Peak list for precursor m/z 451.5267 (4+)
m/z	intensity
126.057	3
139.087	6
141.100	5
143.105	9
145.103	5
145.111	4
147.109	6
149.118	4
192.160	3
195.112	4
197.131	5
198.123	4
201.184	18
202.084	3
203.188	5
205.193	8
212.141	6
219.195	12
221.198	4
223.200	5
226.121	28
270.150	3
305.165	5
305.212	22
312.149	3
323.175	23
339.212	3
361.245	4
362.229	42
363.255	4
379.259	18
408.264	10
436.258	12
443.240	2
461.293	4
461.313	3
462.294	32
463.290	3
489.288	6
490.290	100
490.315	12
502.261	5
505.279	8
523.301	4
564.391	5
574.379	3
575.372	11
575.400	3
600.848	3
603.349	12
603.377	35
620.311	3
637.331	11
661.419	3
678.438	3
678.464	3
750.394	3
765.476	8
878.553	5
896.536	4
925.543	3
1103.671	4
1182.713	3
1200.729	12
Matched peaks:
y3 +NLK[+304.2054] 678.438
y4 +S 765.476
y5 +I 878.553
y7 +PQ 1103.671
y8 +P 1200.729
b1 +[+304.2054]-G 362.229
b2 +Q 490.290
b3 +I 603.377
b6 +PPQ 925.543
y3-NH3 661.419
y8-H2O 1182.713
a2 462.294
a3 575.372
internal PP 195.112
internal SN 202.084
internal PPQISN 637.331
intact tag 305.212
Proposed sequence: [+304.2054]-GQIPPQISNLK[+304.2054] (confidence 99%)
PTMs: an iTRAQ 8-plex tag on the N-terminus and an iTRAQ 8-plex tag on K11 | Molecular formula: C67[13C]14H139N21[15N]2O22 | Theoretical neutral mass: 1802.0875 Da | Precursor mass error: -5.5 ppm | Intensity explained: 49% | Bond coverage: 7 of 10 | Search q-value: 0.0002 | Residues the ladder does not order: P5-Q6, N9-K11

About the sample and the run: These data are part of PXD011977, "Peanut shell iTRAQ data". Sample: Arachis hypogaea. Conditions of this sample: run type: fraction series; material: shell; extract: high-pH reversed-phase peptide fraction; itraq channels: mixed treatment conditions. Enzymatic digestion was performed using trypsin. The mass spectrometer used for acquisition was TripleTOF 5600.